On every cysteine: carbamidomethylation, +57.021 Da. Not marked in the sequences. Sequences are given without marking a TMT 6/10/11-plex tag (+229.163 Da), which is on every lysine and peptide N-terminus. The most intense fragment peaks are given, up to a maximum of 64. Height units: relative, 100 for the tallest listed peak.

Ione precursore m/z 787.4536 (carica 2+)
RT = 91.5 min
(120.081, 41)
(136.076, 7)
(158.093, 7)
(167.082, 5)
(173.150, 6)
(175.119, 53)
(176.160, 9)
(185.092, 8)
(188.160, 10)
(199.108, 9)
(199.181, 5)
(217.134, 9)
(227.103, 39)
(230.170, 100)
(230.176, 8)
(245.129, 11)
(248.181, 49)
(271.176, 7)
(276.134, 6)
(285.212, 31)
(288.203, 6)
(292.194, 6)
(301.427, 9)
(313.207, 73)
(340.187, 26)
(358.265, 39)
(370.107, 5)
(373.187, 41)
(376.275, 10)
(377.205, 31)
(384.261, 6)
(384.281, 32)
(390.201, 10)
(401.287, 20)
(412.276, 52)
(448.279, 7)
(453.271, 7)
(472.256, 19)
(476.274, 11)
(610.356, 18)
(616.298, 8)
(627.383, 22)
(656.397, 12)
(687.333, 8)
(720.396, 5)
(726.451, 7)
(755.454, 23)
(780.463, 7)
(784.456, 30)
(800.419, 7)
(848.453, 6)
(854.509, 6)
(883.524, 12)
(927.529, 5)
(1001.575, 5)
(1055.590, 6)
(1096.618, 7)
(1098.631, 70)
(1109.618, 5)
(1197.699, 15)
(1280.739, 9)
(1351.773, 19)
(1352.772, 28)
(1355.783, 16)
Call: M(+15.99)VPFQVPEILR
ID confidence: 99%
Close rivals: none
Modified residues: oxidation on M1
Formula: C70[13C]4H121N16[15N]O18S
Mass error: +1.6 ppm
Protein: ATP-dependent RNA helicase DHX30 (Dhx30, Q99PU8)
Organism: Mus musculus
Observed mass: 1572.893 Da
Ion assignments: 120.08 Imm-F, 158.09 y1-NH3, 175.12 y1, 230.17 intact tag, 271.18 y2-NH3, 288.20 y2, 340.19 int(PEI), 373.19 int(PFQ), 377.21 b1, 384.26 y3-NH3, 401.29 y3, 412.28 b2-CH4SO, 448.28 a2, 453.27 int(PEIL), 472.26 int(VPFQ), 476.27 b2, 610.36 y5-NH3, 627.38 y5, 656.40 b4-CH4SO, 720.40 b4, 726.45 y6, 755.45 parent-CH4SO^2, 784.46 b5-CH4SO, 848.45 b5, 854.51 y7, 883.52 b6-CH4SO, 1001.58 y8, 1098.63 y9, 1109.62 b8-CH4SO, 1197.70 y10

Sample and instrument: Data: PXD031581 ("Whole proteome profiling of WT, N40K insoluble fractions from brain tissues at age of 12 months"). Organism of origin: Mus musculus. Proteins were proteolysed with trypsin. Spectra from Q Exactive HF, fragmentation method HCD.